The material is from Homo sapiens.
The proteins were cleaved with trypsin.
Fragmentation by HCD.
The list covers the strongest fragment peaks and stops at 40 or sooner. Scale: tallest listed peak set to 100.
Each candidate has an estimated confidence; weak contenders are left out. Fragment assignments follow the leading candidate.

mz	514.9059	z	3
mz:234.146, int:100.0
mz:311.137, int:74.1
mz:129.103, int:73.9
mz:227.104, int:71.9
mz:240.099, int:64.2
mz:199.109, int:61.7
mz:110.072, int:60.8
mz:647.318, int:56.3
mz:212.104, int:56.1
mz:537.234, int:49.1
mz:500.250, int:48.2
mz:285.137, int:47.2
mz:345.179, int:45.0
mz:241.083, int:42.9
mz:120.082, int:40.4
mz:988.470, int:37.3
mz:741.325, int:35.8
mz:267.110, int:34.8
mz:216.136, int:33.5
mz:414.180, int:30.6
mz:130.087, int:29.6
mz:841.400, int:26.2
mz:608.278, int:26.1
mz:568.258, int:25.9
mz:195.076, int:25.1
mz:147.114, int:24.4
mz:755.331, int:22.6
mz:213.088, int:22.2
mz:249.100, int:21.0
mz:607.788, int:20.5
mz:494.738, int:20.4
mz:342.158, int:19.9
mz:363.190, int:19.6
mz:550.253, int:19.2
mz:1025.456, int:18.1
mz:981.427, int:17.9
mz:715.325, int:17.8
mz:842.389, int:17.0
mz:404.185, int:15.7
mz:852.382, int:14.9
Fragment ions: y1 147.114; y2 234.146; y3 363.190; y4 500.250; y5 647.318; y7 841.400; y8 988.470; y8^2 494.738; y10^2 607.788; y1-18 129.103; y1-17 130.087; y2-18 216.136; y3-18 345.179; y9-18^2 550.253; b2-18 240.099; b2-17 241.083; b3-18 311.137; b5-18 537.234; b7-18 741.325; b9-18 1025.456; int PE-28 199.109; int PE 227.104; int HE-18 249.100; int HE 267.110; int HF 285.137; int FGH 342.158; int FHE 414.180; int PEFGH 568.258; int PEFGHF 715.325; immonium H 110.072; immonium F 120.082
Peptide matches:
#1 QEAPEFGHFHESK, probability 99%
Modifications: none
Monoisotopic mass: 1541.6899 Da
Cleavages seen: 8 of 12